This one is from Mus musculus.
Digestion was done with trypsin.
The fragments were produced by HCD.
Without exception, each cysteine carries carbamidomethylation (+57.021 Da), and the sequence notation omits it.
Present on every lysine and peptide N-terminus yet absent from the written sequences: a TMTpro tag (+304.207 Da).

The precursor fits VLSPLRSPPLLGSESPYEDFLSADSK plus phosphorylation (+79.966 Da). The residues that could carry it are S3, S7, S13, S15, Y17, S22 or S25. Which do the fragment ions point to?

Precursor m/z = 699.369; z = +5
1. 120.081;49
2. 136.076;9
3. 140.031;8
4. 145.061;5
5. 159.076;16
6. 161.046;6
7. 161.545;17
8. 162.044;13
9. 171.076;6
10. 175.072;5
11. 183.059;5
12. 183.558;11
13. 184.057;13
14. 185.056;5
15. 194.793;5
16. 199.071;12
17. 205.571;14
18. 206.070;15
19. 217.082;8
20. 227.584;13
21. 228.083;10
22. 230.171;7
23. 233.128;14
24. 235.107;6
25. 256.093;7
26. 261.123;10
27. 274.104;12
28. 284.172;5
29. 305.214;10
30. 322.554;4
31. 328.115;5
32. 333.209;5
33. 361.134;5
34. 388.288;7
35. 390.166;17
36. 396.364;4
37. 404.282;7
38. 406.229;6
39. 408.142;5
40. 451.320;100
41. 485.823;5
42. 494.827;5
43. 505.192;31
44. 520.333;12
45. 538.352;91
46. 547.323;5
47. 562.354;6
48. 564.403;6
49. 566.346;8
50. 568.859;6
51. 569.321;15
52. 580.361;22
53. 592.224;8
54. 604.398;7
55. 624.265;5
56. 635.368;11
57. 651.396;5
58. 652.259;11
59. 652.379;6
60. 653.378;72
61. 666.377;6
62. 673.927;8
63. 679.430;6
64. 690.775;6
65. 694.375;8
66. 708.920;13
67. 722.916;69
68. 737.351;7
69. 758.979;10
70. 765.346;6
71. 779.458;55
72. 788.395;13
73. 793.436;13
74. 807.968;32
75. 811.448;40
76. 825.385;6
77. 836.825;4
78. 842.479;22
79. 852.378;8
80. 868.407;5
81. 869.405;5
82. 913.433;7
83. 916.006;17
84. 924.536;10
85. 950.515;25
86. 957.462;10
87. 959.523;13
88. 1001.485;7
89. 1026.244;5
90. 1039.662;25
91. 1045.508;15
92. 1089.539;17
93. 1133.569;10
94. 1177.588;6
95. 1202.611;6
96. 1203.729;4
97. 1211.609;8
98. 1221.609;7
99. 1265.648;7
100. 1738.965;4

The evidence from b6++ at 485.823 and b3 at 604.398 fits S7 and not S3. The assignment to S7 agrees with b10++ at 722.916, b11++ at 779.458 and b12++ at 807.968, while the assignment to S13 does not. The fragment evidence, b10++ at 722.916, b11++ at 779.458 and b12++ at 807.968, agrees with S7 but not with S15. The modification is placed on S7, which gives VLSPLRS[Phospho]PPLLGSESPYEDFLSADSK.

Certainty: probable, 90%
Marked peaks: [(451.320, "y1"), (538.352, "y2"), (653.378, "y3"), (811.448, "y5"), (406.229, "y5++"), (924.536, "y6"), (788.395, "y11++"), (404.282, "b1"), (604.398, "b3"), (485.823, "b6++"), (569.321, "b7++"), (666.377, "b9++"), (722.916, "b10++"), (779.458, "b11++"), (807.968, "b12++"), (916.006, "b14++"), (959.523, "b15++"), (1211.609, "b19++"), (635.368, "y3-H2O"), (793.436, "y5-H2O"), (1039.662, "b7-H3PO4"), (568.859, "b8-H3PO4++"), (673.927, "b10-H3PO4++"), (758.979, "b12-H3PO4++"), (842.479, "b13-H2O++"), (950.515, "b15-H2O++"), (1202.611, "b19-H2O++"), (145.061, "internal GS"), (159.076, "internal SA"), (199.071, "internal SE-H2O"), (217.082, "internal SE"), (233.128, "internal PY-CO"), (256.093, "internal GSE-H2O"), (261.123, "internal PY"), (274.104, "internal GSE"), (361.134, "internal GSES"), (390.166, "internal PYE"), (408.142, "internal YED"), (505.192, "internal PYED"), (652.259, "internal PYEDF"), (765.346, "internal PYEDFL"), (120.081, "imm F"), (136.076, "imm Y"), (305.214, "tag ion")]